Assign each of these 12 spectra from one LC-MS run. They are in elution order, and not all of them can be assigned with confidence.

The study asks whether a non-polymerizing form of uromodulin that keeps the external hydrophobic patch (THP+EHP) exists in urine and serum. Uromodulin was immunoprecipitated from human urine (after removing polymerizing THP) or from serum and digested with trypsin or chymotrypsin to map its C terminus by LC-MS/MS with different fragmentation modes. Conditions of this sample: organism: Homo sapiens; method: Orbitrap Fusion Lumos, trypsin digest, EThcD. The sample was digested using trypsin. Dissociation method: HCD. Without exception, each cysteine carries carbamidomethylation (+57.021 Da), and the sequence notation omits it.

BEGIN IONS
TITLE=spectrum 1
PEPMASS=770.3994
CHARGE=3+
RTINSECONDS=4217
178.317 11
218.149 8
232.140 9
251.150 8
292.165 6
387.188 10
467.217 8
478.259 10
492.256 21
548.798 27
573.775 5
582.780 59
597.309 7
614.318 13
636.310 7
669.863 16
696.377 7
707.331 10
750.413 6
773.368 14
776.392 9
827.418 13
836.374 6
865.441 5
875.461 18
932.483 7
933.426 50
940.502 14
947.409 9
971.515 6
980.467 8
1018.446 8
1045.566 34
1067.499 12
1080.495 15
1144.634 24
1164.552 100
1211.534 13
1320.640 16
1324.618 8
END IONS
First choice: YKGQGLEVIGVPSDDFKQEAK at M+1
Posterior probability: 0.99
Other contenders: none in contention
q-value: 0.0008
Ions assigned: [(218.149, "y2"), (292.165, "b2"), (573.775, "y10-18^2"), (582.780, "y10^2"), (750.413, "y6"), (776.392, "b7"), (865.441, "y7"), (875.461, "b8"), (971.515, "b9-17"), (980.467, "y8"), (1045.566, "b10"), (1067.499, "y9"), (1144.634, "b11"), (1164.552, "y10"), (1320.640, "y12")]

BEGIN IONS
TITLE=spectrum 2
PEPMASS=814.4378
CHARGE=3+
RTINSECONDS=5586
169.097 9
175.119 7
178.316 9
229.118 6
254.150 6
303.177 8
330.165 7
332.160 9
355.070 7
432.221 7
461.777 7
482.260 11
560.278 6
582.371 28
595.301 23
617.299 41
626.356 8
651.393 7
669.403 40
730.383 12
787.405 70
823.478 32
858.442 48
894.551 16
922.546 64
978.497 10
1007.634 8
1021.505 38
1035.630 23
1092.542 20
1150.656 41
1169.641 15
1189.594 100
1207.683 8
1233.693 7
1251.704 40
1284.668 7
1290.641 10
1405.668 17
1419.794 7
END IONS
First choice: RVNVISPGVIDTPAYAGLGQEQR at M+1
Posterior probability: 0.99
Other contenders: none in contention
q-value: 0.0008
Ions assigned: [(169.097, "internal PA"), (175.119, "y1"), (229.118, "internal ID"), (254.150, "internal PGV"), (303.177, "y2"), (330.165, "internal IDT"), (332.160, "internal PAY"), (432.221, "y3"), (461.777, "b9^2"), (482.260, "internal PGVID"), (560.278, "y4"), (582.371, "b5"), (595.301, "y11^2"), (617.299, "y5"), (626.356, "b12^2"), (651.393, "b6-18"), (669.403, "b6"), (730.383, "y6"), (787.405, "y7"), (823.478, "b8"), (858.442, "y8"), (894.551, "a9"), (922.546, "b9"), (1007.634, "a10"), (1021.505, "y9"), (1035.630, "b10"), (1092.542, "y10"), (1150.656, "b11"), (1189.594, "y11"), (1233.693, "b12-18"), (1251.704, "b12"), (1290.641, "y12"), (1405.668, "y13"), (1419.794, "b14")]

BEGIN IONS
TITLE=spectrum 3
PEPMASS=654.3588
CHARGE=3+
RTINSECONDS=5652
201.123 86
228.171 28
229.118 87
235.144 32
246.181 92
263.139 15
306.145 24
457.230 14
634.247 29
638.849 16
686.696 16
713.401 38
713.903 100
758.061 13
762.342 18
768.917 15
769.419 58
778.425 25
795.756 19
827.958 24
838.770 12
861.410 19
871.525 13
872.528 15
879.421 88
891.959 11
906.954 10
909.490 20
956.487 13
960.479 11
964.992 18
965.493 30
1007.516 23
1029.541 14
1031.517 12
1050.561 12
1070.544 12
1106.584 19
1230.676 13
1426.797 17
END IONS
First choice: AAYVEPVDDKALLENAIK at M+2
Posterior probability: 0.55
Other contenders: AAYVEPVDDKALLEN[+0.9840]AIK at M+1 [0.05]; something unlisted [0.40]
The extra dalton could be deamidation or an isotope peak.
Ions assigned (first sequence): [(306.145, "b3"), (713.401, "y13^2"), (713.903, "y13^2+i"), (768.917, "y14-18^2"), (769.419, "y14-17^2"), (871.525, "y8"), (872.528, "y8+i")]

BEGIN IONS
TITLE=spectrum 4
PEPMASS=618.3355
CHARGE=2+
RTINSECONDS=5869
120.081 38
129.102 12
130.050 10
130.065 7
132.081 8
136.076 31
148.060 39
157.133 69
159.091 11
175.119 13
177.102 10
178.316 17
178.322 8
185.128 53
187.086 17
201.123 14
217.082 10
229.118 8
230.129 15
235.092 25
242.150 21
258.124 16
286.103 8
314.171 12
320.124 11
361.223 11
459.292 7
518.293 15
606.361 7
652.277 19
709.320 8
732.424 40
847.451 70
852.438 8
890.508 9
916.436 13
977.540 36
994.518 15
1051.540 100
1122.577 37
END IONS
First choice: AWSGNLFAQLK at M+1
Posterior probability: 0.85
Other contenders: something unlisted [0.15]
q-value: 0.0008
Ions assigned: [(120.081, "imm(F)"), (129.102, "y1-18"), (159.091, "imm(W)"), (230.129, "a2"), (258.124, "b2"), (459.292, "y4"), (606.361, "y5"), (890.508, "y8"), (977.540, "y9")]

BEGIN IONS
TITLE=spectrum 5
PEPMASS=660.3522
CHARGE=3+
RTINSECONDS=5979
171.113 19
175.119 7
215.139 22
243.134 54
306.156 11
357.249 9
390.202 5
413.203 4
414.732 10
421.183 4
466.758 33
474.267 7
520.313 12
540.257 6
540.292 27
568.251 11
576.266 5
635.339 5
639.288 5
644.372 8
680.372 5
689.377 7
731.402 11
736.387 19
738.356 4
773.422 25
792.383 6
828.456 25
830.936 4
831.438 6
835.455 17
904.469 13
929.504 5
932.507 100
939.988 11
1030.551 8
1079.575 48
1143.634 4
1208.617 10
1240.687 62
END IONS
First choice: VAFDPAHPLTTPSGLAIDR at M+1
Posterior probability: 0.99
Other contenders: none in contention
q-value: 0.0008
Ions assigned: [(171.113, "b2"), (175.119, "y1"), (306.156, "internal PAH"), (414.732, "y8^2"), (421.183, "internal DPAH"), (474.267, "y4"), (644.372, "y6"), (680.372, "y13-18^2"), (689.377, "y13^2"), (731.402, "y7"), (738.356, "b7"), (773.422, "y15^2"), (828.456, "y8"), (830.936, "y16^2"), (831.438, "y16^2+i"), (904.469, "y17^2"), (929.504, "y9"), (939.988, "y18^2"), (1030.551, "y10"), (1143.634, "y11"), (1240.687, "y12")]

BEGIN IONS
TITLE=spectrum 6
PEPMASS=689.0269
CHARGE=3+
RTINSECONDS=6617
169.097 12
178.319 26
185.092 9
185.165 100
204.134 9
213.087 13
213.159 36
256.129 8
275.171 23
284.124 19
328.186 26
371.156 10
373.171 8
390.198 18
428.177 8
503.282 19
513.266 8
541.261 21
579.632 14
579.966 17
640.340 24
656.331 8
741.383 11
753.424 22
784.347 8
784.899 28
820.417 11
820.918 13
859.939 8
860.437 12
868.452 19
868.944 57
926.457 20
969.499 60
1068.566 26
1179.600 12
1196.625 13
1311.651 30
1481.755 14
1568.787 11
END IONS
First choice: VIDPASGLDQVTDLHLDAGK at M+1
Posterior probability: 0.99
Other contenders: none in contention
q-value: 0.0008
Ions assigned: [(169.097, "internal PA"), (185.092, "internal DP-28"), (185.165, "a2"), (204.134, "y2"), (213.087, "internal DP"), (213.159, "b2"), (256.129, "internal PAS"), (275.171, "y3"), (284.124, "internal DPA"), (328.186, "b3"), (371.156, "internal DPAS"), (373.171, "y4-17"), (390.198, "y4"), (503.282, "y5"), (541.261, "internal PASGLD"), (579.632, "y17^3"), (579.966, "y17^3+i"), (656.331, "y12^2"), (741.383, "y14^2"), (784.899, "y15^2"), (820.417, "y16^2"), (820.918, "y16^2+i"), (859.939, "y17-18^2"), (860.437, "y17-17^2"), (868.944, "y17^2"), (926.457, "y18^2"), (969.499, "y9"), (1068.566, "y10"), (1196.625, "b12"), (1311.651, "b13"), (1481.755, "y14"), (1568.787, "y15")]

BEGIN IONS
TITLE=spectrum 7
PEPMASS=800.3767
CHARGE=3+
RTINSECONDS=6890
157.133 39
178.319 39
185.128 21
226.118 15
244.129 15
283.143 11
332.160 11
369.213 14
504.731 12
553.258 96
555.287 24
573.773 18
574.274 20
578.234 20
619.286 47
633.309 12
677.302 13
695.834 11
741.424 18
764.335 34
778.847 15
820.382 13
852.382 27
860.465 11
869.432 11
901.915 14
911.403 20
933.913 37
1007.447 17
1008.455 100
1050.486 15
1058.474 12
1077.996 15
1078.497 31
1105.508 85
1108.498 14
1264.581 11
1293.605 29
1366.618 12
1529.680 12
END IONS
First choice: KDPFMLHYNFPPFSVGECGR at M+1
Posterior probability: 0.99
Other contenders: none in contention
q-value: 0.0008
Ions assigned: [(226.118, "b2-18"), (244.129, "b2"), (332.160, "internal PFS"), (504.731, "y9^2"), (553.258, "y10^2"), (573.773, "b9^2"), (574.274, "b9^2+i"), (578.234, "y5"), (619.286, "b5"), (677.302, "y6"), (695.834, "b11^2"), (764.335, "y7"), (869.432, "b7"), (911.403, "y8"), (1008.455, "y9"), (1077.996, "y18^2"), (1078.497, "y18^2+i"), (1105.508, "y10"), (1293.605, "b10"), (1366.618, "y12"), (1529.680, "y13")]

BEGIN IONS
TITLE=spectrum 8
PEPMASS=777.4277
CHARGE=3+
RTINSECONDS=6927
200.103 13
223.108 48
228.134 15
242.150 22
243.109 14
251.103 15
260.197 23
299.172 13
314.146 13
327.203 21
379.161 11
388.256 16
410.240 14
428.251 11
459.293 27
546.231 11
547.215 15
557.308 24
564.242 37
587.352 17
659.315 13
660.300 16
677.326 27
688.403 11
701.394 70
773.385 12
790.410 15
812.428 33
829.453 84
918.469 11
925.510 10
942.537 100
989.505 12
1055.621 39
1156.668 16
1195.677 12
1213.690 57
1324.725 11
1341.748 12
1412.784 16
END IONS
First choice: SYQNALLQAQGTLLQNQAQLK
Posterior probability: 0.90
Other contenders: none in contention
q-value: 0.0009
Ions assigned: [(200.103, "internal QA"), (223.108, "a2"), (242.150, "internal LQ"), (243.109, "internal QN"), (251.103, "b2"), (260.197, "y2"), (299.172, "internal NAL"), (314.146, "internal QNA"), (379.161, "b3"), (388.256, "y3"), (459.293, "y4"), (546.231, "b5-18"), (547.215, "b5-17"), (564.242, "b5"), (587.352, "y5"), (659.315, "b6-18"), (660.300, "b6-17"), (677.326, "b6"), (701.394, "y6"), (773.385, "b7-17"), (790.410, "b7"), (812.428, "y7-17"), (829.453, "y7"), (918.469, "b8"), (925.510, "y8-17"), (942.537, "y8"), (989.505, "b9"), (1055.621, "y9"), (1156.668, "y10"), (1195.677, "y11-18"), (1213.690, "y11"), (1324.725, "y12-17"), (1341.748, "y12"), (1412.784, "y13")]

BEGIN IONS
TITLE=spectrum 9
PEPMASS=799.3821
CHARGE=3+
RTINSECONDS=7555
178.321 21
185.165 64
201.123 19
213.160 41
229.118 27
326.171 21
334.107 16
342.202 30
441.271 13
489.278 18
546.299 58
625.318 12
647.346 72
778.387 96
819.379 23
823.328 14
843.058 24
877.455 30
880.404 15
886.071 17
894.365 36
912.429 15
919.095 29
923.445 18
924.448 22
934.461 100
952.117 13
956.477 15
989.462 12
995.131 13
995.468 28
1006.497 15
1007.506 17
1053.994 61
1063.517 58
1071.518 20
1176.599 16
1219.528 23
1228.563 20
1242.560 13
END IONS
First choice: MSDAPSYAAPVEIGEVMTGGAVSR at M+1
Posterior probability: 0.90
Other contenders: none in contention
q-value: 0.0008
Ions assigned: [(326.171, "internal PVE"), (334.107, "b3"), (342.202, "internal VEI"), (489.278, "y5"), (546.299, "y6"), (625.318, "internal PVEIGE"), (647.346, "y7"), (778.387, "y8"), (823.328, "b8"), (877.455, "y9"), (894.365, "b9"), (989.462, "y10-17"), (1006.497, "y10"), (1007.506, "y10+i"), (1063.517, "y11"), (1176.599, "y12"), (1219.528, "b12")]

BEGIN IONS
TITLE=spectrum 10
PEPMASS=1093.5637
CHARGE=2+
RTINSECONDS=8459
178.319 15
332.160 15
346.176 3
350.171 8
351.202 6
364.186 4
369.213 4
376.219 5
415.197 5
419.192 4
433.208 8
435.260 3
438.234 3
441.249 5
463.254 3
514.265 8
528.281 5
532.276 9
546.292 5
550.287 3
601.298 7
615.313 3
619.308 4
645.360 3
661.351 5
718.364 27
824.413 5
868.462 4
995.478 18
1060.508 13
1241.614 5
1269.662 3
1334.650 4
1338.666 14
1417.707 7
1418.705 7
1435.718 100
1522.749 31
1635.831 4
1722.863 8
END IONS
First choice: VSYISLSPPFVGNYGLDGTAK at M+1
Posterior probability: 0.99
Other contenders: none in contention
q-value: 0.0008
Ions assigned: [(332.160, "b3-18"), (346.176, "internal SYI-18"), (350.171, "b3"), (364.186, "internal SYI"), (376.219, "y4"), (435.260, "a4"), (441.249, "internal PPFV"), (463.254, "b4"), (532.276, "b5-18"), (550.287, "b5"), (645.360, "b6-18"), (661.351, "y7"), (718.364, "y14^2"), (824.413, "y8"), (995.478, "y10"), (1241.614, "y12"), (1338.666, "y13"), (1417.707, "y14-18"), (1418.705, "y14-17"), (1435.718, "y14"), (1522.749, "y15"), (1635.831, "y16"), (1722.863, "y17")]

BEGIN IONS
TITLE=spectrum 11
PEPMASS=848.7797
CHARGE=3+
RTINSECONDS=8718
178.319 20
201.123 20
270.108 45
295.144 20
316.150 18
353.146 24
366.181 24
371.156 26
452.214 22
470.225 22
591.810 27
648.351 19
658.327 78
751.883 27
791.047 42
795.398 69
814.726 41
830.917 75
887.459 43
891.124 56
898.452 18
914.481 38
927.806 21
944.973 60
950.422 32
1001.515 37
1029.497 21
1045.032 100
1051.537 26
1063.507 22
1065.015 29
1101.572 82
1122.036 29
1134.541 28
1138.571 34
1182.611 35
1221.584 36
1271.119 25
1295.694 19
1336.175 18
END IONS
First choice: IADRIEQNLELLAITETWDNGK at M+2
Posterior probability: 0.60
Other contenders: something unlisted [0.40]
Ions assigned: [(591.810, "b10^2"), (648.351, "b11^2"), (950.422, "y8"), (1063.507, "y9"), (1134.541, "y10"), (1182.611, "b10"), (1295.694, "b11")]

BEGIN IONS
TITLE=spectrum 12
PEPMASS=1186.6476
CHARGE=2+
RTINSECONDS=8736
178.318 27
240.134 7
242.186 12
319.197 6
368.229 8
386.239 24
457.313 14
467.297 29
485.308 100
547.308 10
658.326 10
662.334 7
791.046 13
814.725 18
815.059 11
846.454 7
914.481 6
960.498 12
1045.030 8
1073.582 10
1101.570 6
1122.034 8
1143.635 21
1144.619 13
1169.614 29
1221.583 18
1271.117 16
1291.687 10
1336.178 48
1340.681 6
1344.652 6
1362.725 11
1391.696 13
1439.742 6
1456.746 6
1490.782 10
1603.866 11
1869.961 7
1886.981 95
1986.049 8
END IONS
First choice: GSLKVPADIQAFALNALDVEATK at M+1
Posterior probability: 0.99
Other contenders: none in contention
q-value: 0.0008
Ions assigned: [(240.134, "b3-18"), (242.186, "internal LK"), (319.197, "y3"), (368.229, "b4-18"), (386.239, "b4"), (457.313, "a5"), (467.297, "b5-18"), (485.308, "b5"), (547.308, "y5"), (662.334, "y6"), (846.454, "y8"), (960.498, "y9"), (1073.582, "y10"), (1144.619, "y11"), (1291.687, "y12"), (1362.725, "y13"), (1490.782, "y14"), (1603.866, "y15"), (1869.961, "y18-17"), (1886.981, "y18"), (1986.049, "y19")]